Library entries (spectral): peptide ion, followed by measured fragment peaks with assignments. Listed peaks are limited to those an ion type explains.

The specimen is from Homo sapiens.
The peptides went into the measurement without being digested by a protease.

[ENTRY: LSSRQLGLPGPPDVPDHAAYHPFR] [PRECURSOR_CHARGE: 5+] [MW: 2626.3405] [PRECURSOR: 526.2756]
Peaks
110.072; 245 <H immonium> | 120.081; 108 <F immonium> | 127.087; 198 <int(PG-CO)> | 136.075; 115 <Y immonium> | 155.081; 223 <int(PG)> | 173.128; 27 <a2> | 175.119; 65 <y1> | 201.123; 44 <b2> | 210.123; 72 <y3 2+> | 213.086; 122 <int(PD)>
310.139; 96 <int(PPD)> | 322.187; 30 <y2> | 409.207; 25 <int(PPDV)> | 419.241; 330 <y3> | 444.254; 50 <b4> | 464.214; 160 <int(PGPPD)> | 507.912; 39 <y13 3+> | 556.296; 113 <y4> | 714.423; 92 <a7> | 719.359; 52 <y5>
742.422; 633 <b7> | 790.397; 218 <y6> | 809.892; 45 <y14 2+> | 827.509; 341 <a8> | 855.506; 389 <b8> | 861.435; 175 <y7> | 998.495; 303 <y8> | 1210.576; 755 <y10> | 1309.639; 191 <y11> | 1521.720; 652 <y13>
1618.776; 1000 <y14> | 1772.849; 136 <y16>
P(correct): 98%

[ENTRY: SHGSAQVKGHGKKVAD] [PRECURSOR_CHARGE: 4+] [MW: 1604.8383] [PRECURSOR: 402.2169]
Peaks
110.072; 381 <H immonium> | 116.035; 115 <y1-H2O> | 134.045; 439 <y1> | 185.081; 301 <b4 2+> | 197.104; 222 <a2> | 205.082; 199 <y2> | 225.098; 1000 <b2> | 369.152; 191 <b4> | 377.713; 173 <y7 2+> | 422.178; 123 <b5-H2O>
440.188; 193 <b5> | 470.273; 354 <y9 2+> | 568.247; 153 <b6> | 617.362; 120 <y6> | 811.442; 419 <y8> | 1038.606; 449 <y10> | 1149.638; 311 <y11-NH3> | 1381.763; 365 <y14> | 1518.810; 390 <y15>
P(correct): 99%